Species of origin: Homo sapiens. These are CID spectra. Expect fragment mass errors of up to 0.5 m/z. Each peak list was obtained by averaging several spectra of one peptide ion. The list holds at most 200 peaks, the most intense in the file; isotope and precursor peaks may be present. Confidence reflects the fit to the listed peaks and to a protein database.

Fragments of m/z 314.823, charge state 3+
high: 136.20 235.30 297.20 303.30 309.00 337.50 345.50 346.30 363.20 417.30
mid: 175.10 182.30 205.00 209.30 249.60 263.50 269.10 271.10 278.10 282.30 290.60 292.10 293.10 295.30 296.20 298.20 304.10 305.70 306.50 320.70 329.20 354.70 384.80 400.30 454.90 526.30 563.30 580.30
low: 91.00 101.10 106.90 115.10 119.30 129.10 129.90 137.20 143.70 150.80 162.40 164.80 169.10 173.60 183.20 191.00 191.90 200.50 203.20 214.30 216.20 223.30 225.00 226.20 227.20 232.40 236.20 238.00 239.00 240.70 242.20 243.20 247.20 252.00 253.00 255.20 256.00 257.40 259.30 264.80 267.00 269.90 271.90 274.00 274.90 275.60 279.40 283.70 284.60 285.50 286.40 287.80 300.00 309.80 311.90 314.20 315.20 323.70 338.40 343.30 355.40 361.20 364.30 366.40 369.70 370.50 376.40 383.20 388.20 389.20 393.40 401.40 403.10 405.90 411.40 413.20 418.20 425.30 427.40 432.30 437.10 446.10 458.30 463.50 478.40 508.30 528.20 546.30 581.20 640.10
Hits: {"HPQYNQR": "99%"}
Mods: none
Elemental formula: C40H59N15O12
Theoretical neutral mass: 941.4468 Da
Species: Homo sapiens
Order not shown by the fragments: H1-P2
What each peak is: Imm-Y 136.20, y1 175.10, b3²⁺ 182.30, y3²⁺ 209.30, b2 235.30, y4²⁺ 290.60, y2 303.30, precursor-H2O³⁺ 309.00, b5²⁺ 320.70, y5²⁺ 354.70, b3 363.20, b3 13C 364.30, y3-NH3 400.30, y3-NH3 13C 401.40, y3 417.30, y3 13C 418.20, b4-H2O 508.30, b4 526.30, y4-NH3 563.30, y4 580.30, y4 13C 581.20